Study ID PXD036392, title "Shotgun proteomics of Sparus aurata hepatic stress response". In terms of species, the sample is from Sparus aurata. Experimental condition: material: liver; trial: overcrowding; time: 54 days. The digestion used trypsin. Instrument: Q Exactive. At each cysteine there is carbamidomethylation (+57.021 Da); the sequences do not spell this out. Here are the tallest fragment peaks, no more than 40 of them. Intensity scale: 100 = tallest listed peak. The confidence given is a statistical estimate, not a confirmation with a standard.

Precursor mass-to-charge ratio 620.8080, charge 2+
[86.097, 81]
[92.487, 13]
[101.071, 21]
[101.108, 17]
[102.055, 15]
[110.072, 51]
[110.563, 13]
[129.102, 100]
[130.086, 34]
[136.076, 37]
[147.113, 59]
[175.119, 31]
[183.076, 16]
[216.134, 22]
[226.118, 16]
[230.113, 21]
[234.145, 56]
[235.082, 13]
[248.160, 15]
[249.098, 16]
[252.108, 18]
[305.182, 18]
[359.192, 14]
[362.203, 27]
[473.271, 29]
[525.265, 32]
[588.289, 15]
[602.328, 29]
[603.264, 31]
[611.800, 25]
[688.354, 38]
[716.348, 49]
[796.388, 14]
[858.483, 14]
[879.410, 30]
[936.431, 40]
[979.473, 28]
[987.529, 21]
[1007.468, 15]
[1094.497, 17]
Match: RSNMNIYGASK
How sure: 0.99
Molecular formula: C51H85N17O17S; Calculated mass: 1239.6030 Da; Error: -1.3 ppm; Backbone bonds with an ion: 6 of 10; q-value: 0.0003
Identified fragments:
[86.097, 81] imm. L/I
[92.487, 13] n/a
[101.071, 21] n/a
[101.108, 17] imm. K
[102.055, 15] n/a
[110.072, 51] n/a
[110.563, 13] n/a
[129.102, 100] y1-H2O
[130.086, 34] y1-NH3
[136.076, 37] imm. Y
[147.113, 59] y1
[175.119, 31] n/a
[183.076, 16] n/a
[216.134, 22] y2-H2O
[226.118, 16] n/a
[230.113, 21] n/a
[234.145, 56] y2
[235.082, 13] n/a
[248.160, 15] n/a
[249.098, 16] n/a
[252.108, 18] n/a
[305.182, 18] y3
[359.192, 14] n/a
[362.203, 27] y4
[473.271, 29] n/a
[525.265, 32] y5
[588.289, 15] n/a
[602.328, 29] n/a
[603.264, 31] b5
[611.800, 25] precursor-H2O++
[688.354, 38] a6
[716.348, 49] b6
[796.388, 14] n/a
[858.483, 14] n/a
[879.410, 30] b7
[936.431, 40] b8
[979.473, 28] a9
[987.529, 21] n/a
[1007.468, 15] b9
[1094.497, 17] b10